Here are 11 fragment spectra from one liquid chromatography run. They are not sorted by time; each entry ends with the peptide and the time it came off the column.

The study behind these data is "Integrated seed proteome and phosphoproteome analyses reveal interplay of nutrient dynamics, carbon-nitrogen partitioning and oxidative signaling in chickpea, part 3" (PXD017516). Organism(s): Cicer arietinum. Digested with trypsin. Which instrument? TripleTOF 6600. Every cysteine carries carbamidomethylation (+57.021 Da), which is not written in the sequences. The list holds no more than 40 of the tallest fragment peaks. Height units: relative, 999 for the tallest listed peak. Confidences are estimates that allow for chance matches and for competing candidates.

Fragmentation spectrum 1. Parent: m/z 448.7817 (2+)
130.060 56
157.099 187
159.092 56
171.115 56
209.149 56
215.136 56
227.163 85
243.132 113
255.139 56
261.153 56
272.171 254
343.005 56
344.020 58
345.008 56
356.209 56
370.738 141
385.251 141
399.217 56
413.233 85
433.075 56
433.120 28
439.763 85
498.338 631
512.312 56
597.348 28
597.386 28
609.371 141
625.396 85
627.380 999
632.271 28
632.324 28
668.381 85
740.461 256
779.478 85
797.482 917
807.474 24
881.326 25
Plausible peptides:
1. VGLELIPR	almost certain
Fragment ions:
130.060 56 unknown
157.099 187 b2
159.092 56 unknown
171.115 56 unknown
209.149 56 unknown
215.136 56 unknown
227.163 85 unknown
243.132 113 int. LE
255.139 56 unknown
261.153 56 unknown
272.171 254 y2
343.005 56 unknown
344.020 58 unknown
345.008 56 unknown
356.209 56 unknown
370.738 141 y6(2+)
385.251 141 y3
399.217 56 b4
413.233 85 unknown
433.075 56 unknown
433.120 28 unknown
439.763 85 unknown
498.338 631 y4
512.312 56 b5
597.348 28 unknown
597.386 28 unknown
609.371 141 y5-H2O
625.396 85 b6
627.380 999 y5
632.271 28 unknown
632.324 28 unknown
668.381 85 unknown
740.461 256 y6
779.478 85 y7-H2O
797.482 917 y7
807.474 24 unknown
881.326 25 unknown
tR = 29.9 min

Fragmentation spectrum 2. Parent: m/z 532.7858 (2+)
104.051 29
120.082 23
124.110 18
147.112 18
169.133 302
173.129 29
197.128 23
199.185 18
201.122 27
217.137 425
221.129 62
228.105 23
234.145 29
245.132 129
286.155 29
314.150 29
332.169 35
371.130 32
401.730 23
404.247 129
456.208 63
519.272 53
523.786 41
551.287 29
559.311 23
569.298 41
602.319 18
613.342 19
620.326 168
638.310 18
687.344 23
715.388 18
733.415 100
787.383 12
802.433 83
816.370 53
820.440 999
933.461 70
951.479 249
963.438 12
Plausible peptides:
1. IMSLTDGLSK	almost certain
Fragment ions:
104.051 29 immonium M
120.082 23 unknown
124.110 18 unknown
147.112 18 y1
169.133 302 unknown
173.129 29 int. SL-CO
197.128 23 unknown
199.185 18 unknown
201.122 27 int. SL
217.137 425 a2
221.129 62 unknown
228.105 23 unknown
234.145 29 y2
245.132 129 b2
286.155 29 unknown
314.150 29 b3-H2O
332.169 35 b3
371.130 32 unknown
401.730 23 unknown
404.247 129 y4
456.208 63 unknown
519.272 53 y5
523.786 41 precursor-H2O(2+)
551.287 29 unknown
559.311 23 unknown
569.298 41 unknown
602.319 18 y6-H2O
613.342 19 unknown
620.326 168 y6
638.310 18 unknown
687.344 23 unknown
715.388 18 y7-H2O
733.415 100 y7
787.383 12 unknown
802.433 83 y8-H2O
816.370 53 unknown
820.440 999 y8
933.461 70 y9-H2O
951.479 249 y9
963.438 12 unknown
tR = 27.1 min

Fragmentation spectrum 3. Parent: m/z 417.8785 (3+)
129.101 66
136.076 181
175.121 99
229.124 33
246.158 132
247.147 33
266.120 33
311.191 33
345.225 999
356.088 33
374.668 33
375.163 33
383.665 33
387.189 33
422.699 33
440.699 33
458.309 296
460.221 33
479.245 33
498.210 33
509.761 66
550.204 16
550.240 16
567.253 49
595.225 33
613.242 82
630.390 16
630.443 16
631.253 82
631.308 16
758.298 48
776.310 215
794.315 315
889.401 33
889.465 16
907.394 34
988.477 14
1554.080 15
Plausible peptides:
1. EKEEDYIVAR	almost certain
Fragment ions:
129.101 66 unknown
136.076 181 immonium Y
175.121 99 y1
229.124 33 unknown
246.158 132 y2
247.147 33 unknown
266.120 33 unknown
311.191 33 y5(2+)
345.225 999 y3
356.088 33 unknown
374.668 33 unknown
375.163 33 unknown
383.665 33 unknown
387.189 33 b3
422.699 33 unknown
440.699 33 unknown
458.309 296 y4
460.221 33 unknown
479.245 33 unknown
498.210 33 unknown
509.761 66 unknown
550.204 16 unknown
550.240 16 unknown
567.253 49 unknown
595.225 33 unknown
613.242 82 b5-H2O
630.390 16 unknown
630.443 16 unknown
631.253 82 b5
631.308 16 unknown
758.298 48 unknown
776.310 215 b6-H2O
794.315 315 b6
889.401 33 b7-H2O
889.465 16 unknown
907.394 34 b7
988.477 14 b8-H2O
1554.080 15 unknown
tR = 19.7 min

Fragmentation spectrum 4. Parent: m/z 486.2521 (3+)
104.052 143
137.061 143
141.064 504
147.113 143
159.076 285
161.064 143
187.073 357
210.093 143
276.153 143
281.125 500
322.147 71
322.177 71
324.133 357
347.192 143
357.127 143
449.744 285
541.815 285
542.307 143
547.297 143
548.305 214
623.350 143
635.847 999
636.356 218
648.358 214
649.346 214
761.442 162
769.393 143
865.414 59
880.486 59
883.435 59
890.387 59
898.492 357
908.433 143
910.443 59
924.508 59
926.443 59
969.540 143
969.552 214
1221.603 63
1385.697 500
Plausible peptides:
1. ADGMIAHLTSLAEK	almost certain
Fragment ions:
104.052 143 immonium M
137.061 143 unknown
141.064 504 unknown
147.113 143 y1
159.076 285 a2
161.064 143 unknown
187.073 357 b2
210.093 143 unknown
276.153 143 y2
281.125 500 unknown
322.147 71 unknown
322.177 71 unknown
324.133 357 unknown
347.192 143 y3
357.127 143 b4-H2O
449.744 285 unknown
541.815 285 y10(2+)
542.307 143 unknown
547.297 143 unknown
548.305 214 unknown
623.350 143 unknown
635.847 999 y12(2+)
636.356 218 unknown
648.358 214 y6
649.346 214 unknown
761.442 162 y7
769.393 143 unknown
865.414 59 unknown
880.486 59 y8-H2O
883.435 59 unknown
890.387 59 unknown
898.492 357 y8
908.433 143 unknown
910.443 59 b9
924.508 59 unknown
926.443 59 unknown
969.540 143 y9
969.552 214 unknown
1221.603 63 unknown
1385.697 500 y13
tR = 30.3 min

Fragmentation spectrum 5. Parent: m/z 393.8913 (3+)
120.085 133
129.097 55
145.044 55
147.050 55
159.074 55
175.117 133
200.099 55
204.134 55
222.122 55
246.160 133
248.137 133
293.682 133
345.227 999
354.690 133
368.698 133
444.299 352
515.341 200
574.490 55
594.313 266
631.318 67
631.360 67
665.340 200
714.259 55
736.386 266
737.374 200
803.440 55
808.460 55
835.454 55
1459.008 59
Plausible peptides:
1. SQHGIAAAVVAR	almost certain
Fragment ions:
120.085 133 unknown
129.097 55 unknown
145.044 55 unknown
147.050 55 unknown
159.074 55 unknown
175.117 133 y1
200.099 55 unknown
204.134 55 unknown
222.122 55 unknown
246.160 133 y2
248.137 133 unknown
293.682 133 y6(2+)
345.227 999 y3
354.690 133 unknown
368.698 133 b8(2+)
444.299 352 y4
515.341 200 y5
574.490 55 unknown
594.313 266 b6
631.318 67 unknown
631.360 67 unknown
665.340 200 b7
714.259 55 unknown
736.386 266 b8
737.374 200 unknown
803.440 55 unknown
808.460 55 unknown
835.454 55 b9
1459.008 59 unknown
tR = 19.0 min

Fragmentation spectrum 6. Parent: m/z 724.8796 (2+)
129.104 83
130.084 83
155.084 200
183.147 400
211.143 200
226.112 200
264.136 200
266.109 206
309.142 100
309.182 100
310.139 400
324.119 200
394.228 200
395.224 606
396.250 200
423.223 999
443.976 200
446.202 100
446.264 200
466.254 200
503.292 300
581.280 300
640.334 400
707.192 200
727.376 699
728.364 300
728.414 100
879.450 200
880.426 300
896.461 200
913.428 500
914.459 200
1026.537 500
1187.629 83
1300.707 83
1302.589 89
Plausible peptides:
1. (pyro)-QTPILWSHGLADK	almost certain
Fragment ions:
129.104 83 y1-H2O
130.084 83 y1-NH3
155.084 200 unknown
183.147 400 unknown
211.143 200 unknown
226.112 200 unknown
264.136 200 unknown
266.109 206 unknown
309.142 100 unknown
309.182 100 unknown
310.139 400 b3
324.119 200 unknown
394.228 200 unknown
395.224 606 unknown
396.250 200 unknown
423.223 999 b4
443.976 200 unknown
446.202 100 unknown
446.264 200 y4
466.254 200 unknown
503.292 300 y5
581.280 300 unknown
640.334 400 y6
707.192 200 unknown
727.376 699 y7
728.364 300 unknown
728.414 100 unknown
879.450 200 unknown
880.426 300 unknown
896.461 200 unknown
913.428 500 unknown
914.459 200 unknown
1026.537 500 y9
1187.629 83 b11
1300.707 83 unknown
1302.589 89 unknown
tR = 32.3 min

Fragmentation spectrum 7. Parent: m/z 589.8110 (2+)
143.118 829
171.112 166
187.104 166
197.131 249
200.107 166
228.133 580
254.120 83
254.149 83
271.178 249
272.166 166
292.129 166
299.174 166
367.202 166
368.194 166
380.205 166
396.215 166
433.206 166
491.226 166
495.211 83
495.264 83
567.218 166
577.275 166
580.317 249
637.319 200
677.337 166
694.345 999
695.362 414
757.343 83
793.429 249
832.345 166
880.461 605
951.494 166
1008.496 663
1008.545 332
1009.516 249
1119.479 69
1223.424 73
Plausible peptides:
1. GIGASVGAAQYGK	almost certain
Fragment ions:
143.118 829 a2
171.112 166 b2
187.104 166 unknown
197.131 249 unknown
200.107 166 unknown
228.133 580 b3
254.120 83 unknown
254.149 83 unknown
271.178 249 a4
272.166 166 unknown
292.129 166 int. QY
299.174 166 b4
367.202 166 y3
368.194 166 b5-H2O
380.205 166 unknown
396.215 166 unknown
433.206 166 unknown
491.226 166 unknown
495.211 83 unknown
495.264 83 y4
567.218 166 unknown
577.275 166 unknown
580.317 249 unknown
637.319 200 y6
677.337 166 y7-NH3
694.345 999 y7
695.362 414 unknown
757.343 83 unknown
793.429 249 y8
832.345 166 unknown
880.461 605 y9
951.494 166 y10
1008.496 663 y11
1008.545 332 unknown
1009.516 249 unknown
1119.479 69 unknown
1223.424 73 unknown
tR = 20.9 min

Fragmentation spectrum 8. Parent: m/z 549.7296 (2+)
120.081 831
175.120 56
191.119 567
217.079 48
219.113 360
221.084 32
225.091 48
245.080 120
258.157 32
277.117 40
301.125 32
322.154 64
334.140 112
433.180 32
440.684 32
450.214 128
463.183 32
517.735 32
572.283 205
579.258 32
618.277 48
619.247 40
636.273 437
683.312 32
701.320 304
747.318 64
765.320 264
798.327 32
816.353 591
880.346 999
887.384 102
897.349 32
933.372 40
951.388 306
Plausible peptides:
1. FADEGEQM(ox)R	almost certain
Fragment ions:
120.081 831 immonium F
175.120 56 y1
191.119 567 a2
217.079 48 unknown
219.113 360 b2
221.084 32 unknown
225.091 48 unknown
245.080 120 unknown
258.157 32 y2-CH4SO
277.117 40 unknown
301.125 32 unknown
322.154 64 y2
334.140 112 b3
433.180 32 y3-NH3
440.684 32 y7(2+)
450.214 128 y3
463.183 32 b4
517.735 32 precursor-CH4SO(2+)
572.283 205 y5-CH4SO
579.258 32 y4
618.277 48 y5-H2O
619.247 40 y5-NH3
636.273 437 y5
683.312 32 unknown
701.320 304 y6-CH4SO
747.318 64 y6-H2O
765.320 264 y6
798.327 32 unknown
816.353 591 y7-CH4SO
880.346 999 y7
887.384 102 y8-CH4SO
897.349 32 unknown
933.372 40 y8-H2O
951.388 306 y8
tR = 14.9 min

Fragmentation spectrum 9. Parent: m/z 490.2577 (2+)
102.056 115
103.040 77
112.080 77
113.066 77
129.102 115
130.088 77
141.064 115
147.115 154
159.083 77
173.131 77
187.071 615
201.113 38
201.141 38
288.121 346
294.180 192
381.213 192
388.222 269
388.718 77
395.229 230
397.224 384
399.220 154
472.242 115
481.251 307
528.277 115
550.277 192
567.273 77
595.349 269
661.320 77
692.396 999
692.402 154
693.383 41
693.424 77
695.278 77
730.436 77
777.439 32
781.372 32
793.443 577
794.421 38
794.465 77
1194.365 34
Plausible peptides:
1. GETPSITFK	almost certain
Fragment ions:
102.056 115 immonium E
103.040 77 unknown
112.080 77 unknown
113.066 77 unknown
129.102 115 y1-H2O
130.088 77 y1-NH3
141.064 115 unknown
147.115 154 y1
159.083 77 unknown
173.131 77 unknown
187.071 615 b2
201.113 38 unknown
201.141 38 unknown
288.121 346 b3
294.180 192 y2
381.213 192 unknown
388.222 269 y7-H2O(2+)
388.718 77 y7-NH3(2+)
395.229 230 y3
397.224 384 y7(2+)
399.220 154 int. TPSI
472.242 115 unknown
481.251 307 precursor-H2O(2+)
528.277 115 unknown
550.277 192 unknown
567.273 77 b6-H2O
595.349 269 y5
661.320 77 unknown
692.396 999 y6
692.402 154 unknown
693.383 41 unknown
693.424 77 unknown
695.278 77 unknown
730.436 77 unknown
777.439 32 unknown
781.372 32 unknown
793.443 577 y7
794.421 38 unknown
794.465 77 unknown
1194.365 34 unknown
tR = 24.1 min

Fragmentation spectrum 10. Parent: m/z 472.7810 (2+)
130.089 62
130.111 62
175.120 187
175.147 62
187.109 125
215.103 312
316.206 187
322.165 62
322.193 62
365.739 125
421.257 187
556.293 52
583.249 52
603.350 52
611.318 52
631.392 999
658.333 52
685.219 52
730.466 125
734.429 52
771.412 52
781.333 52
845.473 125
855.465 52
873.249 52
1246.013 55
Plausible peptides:
1. VDVPIVFR	almost certain
Fragment ions:
130.089 62 unknown
130.111 62 unknown
175.120 187 y1
175.147 62 unknown
187.109 125 a2
215.103 312 b2
316.206 187 y5(2+)
322.165 62 unknown
322.193 62 y2
365.739 125 y6(2+)
421.257 187 y3
556.293 52 unknown
583.249 52 unknown
603.350 52 unknown
611.318 52 unknown
631.392 999 y5
658.333 52 unknown
685.219 52 unknown
730.466 125 y6
734.429 52 unknown
771.412 52 unknown
781.333 52 unknown
845.473 125 y7
855.465 52 unknown
873.249 52 unknown
1246.013 55 unknown
tR = 31.1 min

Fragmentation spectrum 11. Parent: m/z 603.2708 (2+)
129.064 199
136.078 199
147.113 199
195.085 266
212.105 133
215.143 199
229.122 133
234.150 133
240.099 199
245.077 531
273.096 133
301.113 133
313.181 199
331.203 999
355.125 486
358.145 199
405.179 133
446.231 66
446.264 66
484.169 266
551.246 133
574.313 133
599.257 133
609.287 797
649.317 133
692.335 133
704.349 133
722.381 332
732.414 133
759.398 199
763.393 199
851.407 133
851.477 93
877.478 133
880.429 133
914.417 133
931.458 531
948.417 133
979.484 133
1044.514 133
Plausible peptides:
1. (pyro)-QQDEIYDPSK	almost certain
Fragment ions:
129.064 199 unknown
136.078 199 immonium Y
147.113 199 y1
195.085 266 unknown
212.105 133 a2
215.143 199 unknown
229.122 133 unknown
234.150 133 unknown
240.099 199 b2
245.077 531 int. DE
273.096 133 unknown
301.113 133 unknown
313.181 199 y3-H2O
331.203 999 y3
355.125 486 b3
358.145 199 unknown
405.179 133 unknown
446.231 66 y4
446.264 66 unknown
484.169 266 b4
551.246 133 unknown
574.313 133 unknown
599.257 133 unknown
609.287 797 y5
649.317 133 unknown
692.335 133 unknown
704.349 133 y6-H2O
722.381 332 y6
732.414 133 unknown
759.398 199 unknown
763.393 199 unknown
851.407 133 y7
851.477 93 unknown
877.478 133 unknown
880.429 133 unknown
914.417 133 unknown
931.458 531 unknown
948.417 133 y8-H2O
979.484 133 unknown
1044.514 133 unknown
tR = 24.0 min